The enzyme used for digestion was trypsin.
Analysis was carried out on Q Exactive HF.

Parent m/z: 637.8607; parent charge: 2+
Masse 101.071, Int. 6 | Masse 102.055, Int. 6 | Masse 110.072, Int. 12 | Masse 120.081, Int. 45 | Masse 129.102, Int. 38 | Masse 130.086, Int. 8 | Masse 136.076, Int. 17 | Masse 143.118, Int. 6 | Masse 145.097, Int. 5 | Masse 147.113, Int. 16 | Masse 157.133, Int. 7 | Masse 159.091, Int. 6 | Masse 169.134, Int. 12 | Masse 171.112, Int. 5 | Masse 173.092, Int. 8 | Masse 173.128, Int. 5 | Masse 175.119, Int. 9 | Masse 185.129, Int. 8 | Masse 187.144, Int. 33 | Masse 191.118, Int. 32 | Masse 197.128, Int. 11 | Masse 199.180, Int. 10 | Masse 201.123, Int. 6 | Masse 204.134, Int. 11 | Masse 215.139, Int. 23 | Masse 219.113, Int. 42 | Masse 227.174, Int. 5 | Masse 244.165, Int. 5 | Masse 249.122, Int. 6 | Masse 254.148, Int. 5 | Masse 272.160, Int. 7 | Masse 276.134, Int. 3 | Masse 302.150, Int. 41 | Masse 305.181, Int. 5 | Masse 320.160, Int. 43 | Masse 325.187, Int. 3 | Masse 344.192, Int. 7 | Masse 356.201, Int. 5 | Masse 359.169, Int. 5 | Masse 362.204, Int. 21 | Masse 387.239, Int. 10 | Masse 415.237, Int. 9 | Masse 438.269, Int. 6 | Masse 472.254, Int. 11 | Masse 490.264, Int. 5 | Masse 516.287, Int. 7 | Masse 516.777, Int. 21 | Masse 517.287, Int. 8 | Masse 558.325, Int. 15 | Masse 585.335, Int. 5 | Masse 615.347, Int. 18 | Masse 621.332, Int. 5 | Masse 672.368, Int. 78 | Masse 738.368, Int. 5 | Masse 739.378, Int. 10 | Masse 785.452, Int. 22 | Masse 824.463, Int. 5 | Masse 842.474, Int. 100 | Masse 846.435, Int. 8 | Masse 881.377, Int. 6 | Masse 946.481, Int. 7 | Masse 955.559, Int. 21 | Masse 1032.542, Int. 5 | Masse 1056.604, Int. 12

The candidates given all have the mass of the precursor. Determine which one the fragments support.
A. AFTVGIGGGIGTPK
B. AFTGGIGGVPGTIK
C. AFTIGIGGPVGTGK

C, i.e. AFTIGIGGPVGTGK. Matched ions (b and y): 6 for A, 5 for B and 14 for C.

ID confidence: 99%
Annotated peaks:
120.08 imm(F)
129.10 y1-H2O
130.09 y1-NH3
143.12 IG-CO internal
147.11 y1
169.13 PV-CO internal
171.11 IG internal
187.14 TI-CO internal
191.12 a2
197.13 PV internal
204.13 y2
215.14 TI internal
219.11 b2
249.12 FT internal
254.15 GPV internal
272.16 TIG internal
302.15 b3-H2O
305.18 y3
320.16 b3
325.19 IGGP internal
344.19 y4-H2O
362.20 y4
415.24 b4-H2O
472.25 b5-H2O
490.26 b5
558.33 y6
585.34 b6-H2O
615.35 y7
672.37 y8
785.45 y9
824.46 y10-H2O
842.47 y10
955.56 y11
1056.60 y12